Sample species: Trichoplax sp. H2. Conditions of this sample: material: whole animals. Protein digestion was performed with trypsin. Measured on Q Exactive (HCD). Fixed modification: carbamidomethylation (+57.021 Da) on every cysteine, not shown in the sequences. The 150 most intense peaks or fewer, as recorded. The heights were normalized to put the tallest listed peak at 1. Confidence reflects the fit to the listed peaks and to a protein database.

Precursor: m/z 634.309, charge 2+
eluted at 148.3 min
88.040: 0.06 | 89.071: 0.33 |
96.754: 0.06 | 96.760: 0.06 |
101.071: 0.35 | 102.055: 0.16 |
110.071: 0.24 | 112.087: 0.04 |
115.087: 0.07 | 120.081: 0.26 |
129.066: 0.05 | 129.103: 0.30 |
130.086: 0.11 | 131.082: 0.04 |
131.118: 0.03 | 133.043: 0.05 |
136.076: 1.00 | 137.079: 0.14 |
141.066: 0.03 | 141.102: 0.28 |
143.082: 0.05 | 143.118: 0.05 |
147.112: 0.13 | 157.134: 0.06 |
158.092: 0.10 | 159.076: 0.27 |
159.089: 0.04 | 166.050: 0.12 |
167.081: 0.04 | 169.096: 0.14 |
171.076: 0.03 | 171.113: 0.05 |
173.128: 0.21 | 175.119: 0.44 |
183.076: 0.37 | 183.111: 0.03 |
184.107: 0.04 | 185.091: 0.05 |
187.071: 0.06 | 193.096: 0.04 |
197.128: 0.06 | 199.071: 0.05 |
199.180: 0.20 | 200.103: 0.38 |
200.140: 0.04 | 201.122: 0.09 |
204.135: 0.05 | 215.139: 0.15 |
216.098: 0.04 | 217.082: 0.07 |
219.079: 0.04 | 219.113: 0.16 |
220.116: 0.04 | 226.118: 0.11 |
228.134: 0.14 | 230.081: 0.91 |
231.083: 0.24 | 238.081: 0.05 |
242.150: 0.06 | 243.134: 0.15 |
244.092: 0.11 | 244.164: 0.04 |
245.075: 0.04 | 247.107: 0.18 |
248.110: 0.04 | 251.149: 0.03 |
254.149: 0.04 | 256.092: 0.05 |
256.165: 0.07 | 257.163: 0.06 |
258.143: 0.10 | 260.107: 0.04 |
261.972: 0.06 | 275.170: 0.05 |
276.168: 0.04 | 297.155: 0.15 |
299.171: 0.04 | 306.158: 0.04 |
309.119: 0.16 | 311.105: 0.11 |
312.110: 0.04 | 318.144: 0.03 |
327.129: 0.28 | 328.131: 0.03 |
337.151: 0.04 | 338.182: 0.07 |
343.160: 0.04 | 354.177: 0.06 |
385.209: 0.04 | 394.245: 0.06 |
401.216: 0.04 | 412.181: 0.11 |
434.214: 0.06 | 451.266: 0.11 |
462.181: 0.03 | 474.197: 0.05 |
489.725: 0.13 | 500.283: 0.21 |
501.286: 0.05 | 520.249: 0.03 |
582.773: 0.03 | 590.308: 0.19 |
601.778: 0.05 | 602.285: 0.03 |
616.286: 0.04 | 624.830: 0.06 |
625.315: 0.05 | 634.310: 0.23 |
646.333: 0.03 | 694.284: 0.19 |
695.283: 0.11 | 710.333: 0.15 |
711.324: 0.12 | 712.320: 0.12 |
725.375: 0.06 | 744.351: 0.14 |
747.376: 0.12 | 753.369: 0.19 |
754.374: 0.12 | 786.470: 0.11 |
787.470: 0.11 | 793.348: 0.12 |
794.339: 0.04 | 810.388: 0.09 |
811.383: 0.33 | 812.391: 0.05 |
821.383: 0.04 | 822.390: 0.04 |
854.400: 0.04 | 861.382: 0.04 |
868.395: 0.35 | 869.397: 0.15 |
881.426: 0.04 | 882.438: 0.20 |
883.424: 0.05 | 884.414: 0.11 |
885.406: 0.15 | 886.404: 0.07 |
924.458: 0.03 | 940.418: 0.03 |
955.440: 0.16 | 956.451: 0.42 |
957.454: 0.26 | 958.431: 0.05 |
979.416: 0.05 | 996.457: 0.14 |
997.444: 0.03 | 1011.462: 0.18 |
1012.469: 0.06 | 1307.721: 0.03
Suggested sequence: TGLQDYGVQMR, probability 99%
Formula: C53H86N16O18S
Theoretical neutral mass: 1266.6027 Da
Explained intensity: 24%
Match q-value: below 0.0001
Residues the ladder does not order: T1-G2, G7-V8
What each peak is: 88.040 [immonium D], 101.071 [immonium Q], 112.087 [immonium R-NH3], 131.082 [a2], 136.076 [immonium Y], 137.079 [immonium Y M+1], 141.066 [b2-H2O], 158.092 [y1-NH3], 159.076 [b2], 175.119 [y1], 244.164 [a3], 254.149 [b3-H2O], 299.171 [internal GLQ], 306.158 [y2], 434.214 [y3], 489.725 [y8-H2O²⁺], 590.308 [y5], 634.310 [prec²⁺], 753.369 [y6], 754.374 [y6 M+1], 868.395 [y7], 869.397 [y7 M+1], 979.416 [y8-NH3], 996.457 [y8]
Probable second peptide in the scan: AAIEAVCFQTR (2+), giving 143.082 [b2], 256.165 [b3], 276.168 [y2], 385.209 [b4], 711.324 [y5], 810.388 [y6], 881.426 [y7]